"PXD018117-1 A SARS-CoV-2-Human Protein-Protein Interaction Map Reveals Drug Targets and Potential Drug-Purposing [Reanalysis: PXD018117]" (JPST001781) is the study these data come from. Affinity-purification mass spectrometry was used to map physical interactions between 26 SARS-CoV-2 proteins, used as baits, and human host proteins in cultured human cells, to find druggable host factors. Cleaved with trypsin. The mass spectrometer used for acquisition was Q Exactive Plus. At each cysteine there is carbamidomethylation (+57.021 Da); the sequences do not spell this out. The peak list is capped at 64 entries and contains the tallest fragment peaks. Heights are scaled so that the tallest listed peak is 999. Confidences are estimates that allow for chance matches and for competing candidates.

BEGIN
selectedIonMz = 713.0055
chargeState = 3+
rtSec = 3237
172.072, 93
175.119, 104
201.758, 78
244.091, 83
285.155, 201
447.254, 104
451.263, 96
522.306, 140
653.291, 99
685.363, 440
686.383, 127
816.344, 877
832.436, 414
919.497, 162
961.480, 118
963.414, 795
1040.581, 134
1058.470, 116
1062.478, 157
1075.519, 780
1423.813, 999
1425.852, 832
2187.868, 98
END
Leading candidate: NRDVDTDFVNEFYAYLR
Probability: 99%
Other contenders: -
Mods: none; Mass error: +1.6 ppm; Explained intensity: 58%; Bonds covered: 9 of 16; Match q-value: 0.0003; Measured neutral mass: 2135.995 Da
Explained peaks: 175.119 y1, 451.263 y3, 522.306 y4, 685.363 y5, 832.436 y6, 961.480 y7, 1075.519 y8, 816.344 b7, 963.414 b8, 1062.478 b9, 653.291 b11++, 244.091 internal NE